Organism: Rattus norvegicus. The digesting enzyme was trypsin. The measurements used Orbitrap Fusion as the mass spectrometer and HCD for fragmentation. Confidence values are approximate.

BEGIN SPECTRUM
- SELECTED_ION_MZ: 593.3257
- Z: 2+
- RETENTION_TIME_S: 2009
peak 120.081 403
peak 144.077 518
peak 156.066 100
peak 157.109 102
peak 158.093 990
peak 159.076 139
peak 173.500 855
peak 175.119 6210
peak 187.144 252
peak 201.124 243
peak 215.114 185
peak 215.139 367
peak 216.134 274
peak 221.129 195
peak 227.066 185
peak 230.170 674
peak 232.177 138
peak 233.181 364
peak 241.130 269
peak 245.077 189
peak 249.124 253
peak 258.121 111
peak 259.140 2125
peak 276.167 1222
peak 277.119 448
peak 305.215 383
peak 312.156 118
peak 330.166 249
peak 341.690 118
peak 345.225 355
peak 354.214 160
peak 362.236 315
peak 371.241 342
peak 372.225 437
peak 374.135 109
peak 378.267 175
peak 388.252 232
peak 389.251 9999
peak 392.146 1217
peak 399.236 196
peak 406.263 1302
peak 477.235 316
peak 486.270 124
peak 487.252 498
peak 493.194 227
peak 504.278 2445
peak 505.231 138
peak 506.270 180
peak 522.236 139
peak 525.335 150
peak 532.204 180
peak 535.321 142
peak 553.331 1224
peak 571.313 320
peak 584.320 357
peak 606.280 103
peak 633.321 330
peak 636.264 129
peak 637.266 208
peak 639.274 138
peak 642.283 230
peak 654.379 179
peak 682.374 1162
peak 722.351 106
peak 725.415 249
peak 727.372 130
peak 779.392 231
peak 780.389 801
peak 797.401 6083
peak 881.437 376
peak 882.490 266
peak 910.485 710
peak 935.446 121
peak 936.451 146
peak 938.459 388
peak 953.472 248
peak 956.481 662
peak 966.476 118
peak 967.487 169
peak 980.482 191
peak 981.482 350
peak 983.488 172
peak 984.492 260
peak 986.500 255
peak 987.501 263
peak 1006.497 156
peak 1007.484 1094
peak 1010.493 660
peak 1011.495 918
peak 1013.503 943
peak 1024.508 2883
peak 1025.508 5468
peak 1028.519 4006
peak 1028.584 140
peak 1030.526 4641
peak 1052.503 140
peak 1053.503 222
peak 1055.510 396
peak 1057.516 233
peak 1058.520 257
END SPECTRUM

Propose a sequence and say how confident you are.
[+304.2071]-TFEDITR
Certainty: near certain

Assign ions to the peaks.
imm F = 120.081, y1-H2O = 157.109, y1-NH3 = 158.093, y1 = 175.119, internal-IT-CO = 187.144, internal-IT = 215.139, internal-ED-H2O = 227.066, internal-ED = 245.077, internal-FE-CO = 249.124, y2-NH3 = 259.140, y2 = 276.167, internal-FE = 277.119, tag ion = 305.215, internal-DIT-H2O = 312.156, internal-DIT = 330.166, y3-H2O = 371.241, y3-NH3 = 372.225, internal-FED-H2O = 374.135, a1 = 378.267, y3 = 389.251, internal-FED = 392.146, b1 = 406.263, y4-H2O = 486.270, y4-NH3 = 487.252, y4 = 504.278, internal-FEDI = 505.231, a2 = 525.335, b2-H2O = 535.321, b2 = 553.331, precursor-H2O++ = 584.320, y5 = 633.321, a3 = 654.379, b3 = 682.374, b4-H2O = 779.392, y6 = 780.389, b4 = 797.401, a5 = 882.490, b5 = 910.485

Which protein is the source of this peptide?
Solute carrier family 2, facilitated glucose transporter member 3 (Slc2a3, Q07647), residues 457 to 463.

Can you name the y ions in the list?
y1, y2, y3, y4, y5 and y6.

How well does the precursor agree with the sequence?
Compared with the calculated m/z (593.3254), the error amounts to +0.6 ppm.